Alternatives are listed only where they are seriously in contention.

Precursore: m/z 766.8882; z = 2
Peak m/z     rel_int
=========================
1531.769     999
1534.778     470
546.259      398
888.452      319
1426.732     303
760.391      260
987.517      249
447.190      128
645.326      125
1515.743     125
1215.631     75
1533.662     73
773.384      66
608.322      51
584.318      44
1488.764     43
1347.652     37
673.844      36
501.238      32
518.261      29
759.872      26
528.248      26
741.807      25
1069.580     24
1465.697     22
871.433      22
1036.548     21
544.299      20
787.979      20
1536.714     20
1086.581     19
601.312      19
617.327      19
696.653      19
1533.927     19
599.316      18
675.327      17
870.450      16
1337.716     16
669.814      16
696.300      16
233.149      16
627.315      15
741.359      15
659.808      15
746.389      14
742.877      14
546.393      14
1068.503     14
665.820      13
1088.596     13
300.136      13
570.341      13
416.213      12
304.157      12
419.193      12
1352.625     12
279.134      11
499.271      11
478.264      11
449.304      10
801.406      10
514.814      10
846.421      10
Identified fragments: 304.16 (y2 +ER) | 760.39 (y5 +K(+86.04)NQ) | 888.45 (y6 +Q) | 1086.58 (y8 +VV) | 1215.63 (y9 +E) | 608.32 (y9++) | 673.84 (y10++ +M) | 447.19 (b4) | 546.26 (b5 +V) | 645.33 (b6 +V) | 773.38 (b7 +Q) | 987.52 (b8 +K(+86.04)) | 870.45 (y6-H2O) | 871.43 (y6-NH3) | 599.32 (y9-H2O++) | 300.14 (b3-H2O) | 528.25 (b5-H2O) | 627.32 (b6-H2O) | 419.19 (a4) | 518.26 (a5) | 617.33 (a6)
Likeliest peptide: VSMEVVQK(+86.04)NQER (55%)
Precursor neutral mass: 1531.762 Da

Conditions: The sample is from Mus musculus. Digestion of the proteins employed trypsin. The experiment used timsTOF Pro as its mass spectrometer. Processing: isotope clusters collapsed and converted to charge 1; other peaks left as measured.